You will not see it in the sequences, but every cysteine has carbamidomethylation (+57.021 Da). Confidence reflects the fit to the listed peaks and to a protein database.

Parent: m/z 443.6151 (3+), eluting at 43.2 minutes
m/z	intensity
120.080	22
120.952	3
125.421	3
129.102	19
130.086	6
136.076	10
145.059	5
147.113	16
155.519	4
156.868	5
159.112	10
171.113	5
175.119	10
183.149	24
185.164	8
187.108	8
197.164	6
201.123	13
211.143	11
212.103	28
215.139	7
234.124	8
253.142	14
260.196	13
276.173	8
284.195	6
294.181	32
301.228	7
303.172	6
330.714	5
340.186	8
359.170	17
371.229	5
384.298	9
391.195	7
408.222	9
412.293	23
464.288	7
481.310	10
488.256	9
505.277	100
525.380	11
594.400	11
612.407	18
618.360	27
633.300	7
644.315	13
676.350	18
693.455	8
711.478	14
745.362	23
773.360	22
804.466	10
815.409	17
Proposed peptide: KIAVISVLPNFK
Probability correct: 0.99
Competing matches: none
Modified residues: none
Chemical formula: C64H109N15O15
Mass error: +0.5 ppm
Cleavages seen: 8 of 11
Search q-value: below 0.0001
From protein: U3 small nucleolar RNA-associated protein 20 (UTP20, P35194)
Residues: 946-957
Measured neutral mass: 1327.823 Da
Order not fixed by the main ion series: K1-V4
Fragment annotation: 120.08 = F immonium | 129.10 = y1-H2O | 130.09 = y1-NH3 | 147.11 = y1 | 159.11 = internal SV-CO | 171.11 = internal AV | 183.15 = internal LP-CO | 187.11 = internal SV | 201.12 = internal IS | 211.14 = internal LP | 212.10 = internal PN | 253.14 = y4 2+ | 276.17 = y2-H2O | 284.20 = internal IAV | 294.18 = y2 | 359.17 = internal PNF | 371.23 = internal AVIS | 384.30 = a4 | 391.20 = y3-NH3 | 408.22 = y3 | 412.29 = b4 | 488.26 = y4-NH3 | 505.28 = y4 | 525.38 = b5 | 594.40 = b6-H2O | 612.41 = b6 | 618.36 = y5 | 711.48 = b7 | 804.47 = y7

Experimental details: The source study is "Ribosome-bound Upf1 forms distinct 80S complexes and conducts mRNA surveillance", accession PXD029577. This sample is of Saccharomyces cerevisiae origin. Sample details: method: Orbitrap Fusion Lumos, C-terminal FLAG tag dataset. Digest: trypsin.